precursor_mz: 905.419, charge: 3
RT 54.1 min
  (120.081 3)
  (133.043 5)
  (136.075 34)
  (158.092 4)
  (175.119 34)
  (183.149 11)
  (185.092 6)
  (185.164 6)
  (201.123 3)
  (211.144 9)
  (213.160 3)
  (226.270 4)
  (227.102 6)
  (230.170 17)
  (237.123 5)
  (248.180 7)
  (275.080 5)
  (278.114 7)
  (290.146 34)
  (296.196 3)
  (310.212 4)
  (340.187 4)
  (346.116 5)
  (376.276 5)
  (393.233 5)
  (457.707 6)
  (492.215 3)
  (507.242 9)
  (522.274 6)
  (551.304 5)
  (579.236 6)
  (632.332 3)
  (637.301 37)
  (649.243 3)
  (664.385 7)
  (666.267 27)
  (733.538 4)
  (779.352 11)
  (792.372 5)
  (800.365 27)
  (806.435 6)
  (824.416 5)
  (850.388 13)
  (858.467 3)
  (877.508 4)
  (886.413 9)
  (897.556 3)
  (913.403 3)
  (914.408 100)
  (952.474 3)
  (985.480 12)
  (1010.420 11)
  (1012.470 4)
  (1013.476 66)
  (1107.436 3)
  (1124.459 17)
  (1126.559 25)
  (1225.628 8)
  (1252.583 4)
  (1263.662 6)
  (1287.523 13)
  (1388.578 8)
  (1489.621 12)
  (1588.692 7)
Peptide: (tmt)-YEDYNVIVTTYNC(cam)AISSSDDR, confident, 99%
Elemental formula: C113[13C]4H177N28[15N]O43S
Backbone bonds with an ion: 18 of 20
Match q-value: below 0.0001
Taxon: Homo sapiens
Stretches of unproven order: S17-D19
Assignments: imm C(cam) = 133.043, imm Y = 136.075, y1-NH3 = 158.092, y1 = 175.119, VI-CO internal = 185.164, VT internal = 201.123, VI internal = 213.160, intact tag = 230.170, NC(cam) internal = 275.080, YN internal = 278.114, y2 = 290.146, NC(cam)A internal = 346.116, b1 = 393.233, b2 = 522.274, y5 = 579.236, b3 = 637.301, y6-NH3 = 649.243, y6 = 666.267, y7 = 779.352, b4 = 800.365, y8 = 850.388, a5 = 886.413, b5 = 914.408, a6 = 985.480, y9 = 1010.420, b6 = 1013.476, y10-NH3 = 1107.436, y10 = 1124.459, b7 = 1126.559, b8 = 1225.628, y11 = 1287.523, y12 = 1388.578, y13 = 1489.621, y14 = 1588.692

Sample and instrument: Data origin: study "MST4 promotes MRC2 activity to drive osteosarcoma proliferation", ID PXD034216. The analysed material came from Homo sapiens. The protein sample was treated with trypsin for digestion. Note that the data were acquired on Orbitrap Fusion with HCD fragmentation.